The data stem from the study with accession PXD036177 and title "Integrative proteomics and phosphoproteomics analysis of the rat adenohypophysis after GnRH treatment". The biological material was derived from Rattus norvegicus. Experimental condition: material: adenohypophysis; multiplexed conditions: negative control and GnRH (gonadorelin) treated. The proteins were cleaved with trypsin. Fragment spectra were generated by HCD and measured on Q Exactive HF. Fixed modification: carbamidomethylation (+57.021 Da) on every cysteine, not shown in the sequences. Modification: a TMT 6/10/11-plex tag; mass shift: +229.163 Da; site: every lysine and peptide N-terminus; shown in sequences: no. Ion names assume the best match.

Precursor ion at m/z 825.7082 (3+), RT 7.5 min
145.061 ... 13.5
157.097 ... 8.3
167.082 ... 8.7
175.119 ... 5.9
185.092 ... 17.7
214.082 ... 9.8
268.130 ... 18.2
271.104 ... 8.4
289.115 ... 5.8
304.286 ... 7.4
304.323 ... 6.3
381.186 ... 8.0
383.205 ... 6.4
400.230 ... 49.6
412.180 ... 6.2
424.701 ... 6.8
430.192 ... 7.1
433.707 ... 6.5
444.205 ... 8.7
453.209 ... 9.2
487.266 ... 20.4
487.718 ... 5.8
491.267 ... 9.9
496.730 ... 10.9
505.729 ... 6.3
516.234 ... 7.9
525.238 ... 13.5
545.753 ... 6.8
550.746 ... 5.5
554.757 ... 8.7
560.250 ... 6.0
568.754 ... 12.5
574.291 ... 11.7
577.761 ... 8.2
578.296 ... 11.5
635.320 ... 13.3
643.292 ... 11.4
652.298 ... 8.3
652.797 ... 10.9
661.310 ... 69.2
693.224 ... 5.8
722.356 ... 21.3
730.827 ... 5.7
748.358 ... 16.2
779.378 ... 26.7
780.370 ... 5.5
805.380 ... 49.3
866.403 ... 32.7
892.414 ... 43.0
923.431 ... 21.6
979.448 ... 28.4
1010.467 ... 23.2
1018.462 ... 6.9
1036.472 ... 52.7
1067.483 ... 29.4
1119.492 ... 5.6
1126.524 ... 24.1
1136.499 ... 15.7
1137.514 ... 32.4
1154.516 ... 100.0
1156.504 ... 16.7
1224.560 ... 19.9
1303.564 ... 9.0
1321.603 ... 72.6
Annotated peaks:
mz,ion
1154.516,b12
1321.603,y15
661.310,y15^2
1036.472,y12
400.230,y4
805.380,y9
892.414,y10
866.403,b8
1137.514,y13
1067.483,b11
979.448,y11
779.378,b7
1126.524,a12
1010.467,b10
923.431,b9
722.356,b6
487.266,y5
1224.560,y14
185.092,int(SP)
748.358,y8
1136.499,b12-H2O
145.061,int(SG)
635.320,b5
574.291,y6
578.296,b4
652.797,y15-NH3^2
491.267,b3
167.082,int(SP-H2O)
652.298,y15-H2O^2
157.097,int(SP-CO)
430.192,int(PSTGS)
1018.462,y12-H2O
383.205,y4-NH3
560.250,y13-H2O^2
175.119,y1
289.115,int(SGSG)
1119.492,y13-H2O
Leading candidate: SSSSGSGSGSGSPSTGSSGSSSSPGAR
Estimated probability: 99%
Modified residues: only the fixed ones
Monoisotopic mass: 2474.0956 Da
Mass error: +2.9 ppm
Intensity explained: 79%
Bond coverage: 21 of 26
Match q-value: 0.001
Observed mass: 2474.103 Da
Residues the ladder does not order: S1-S3, P24-A26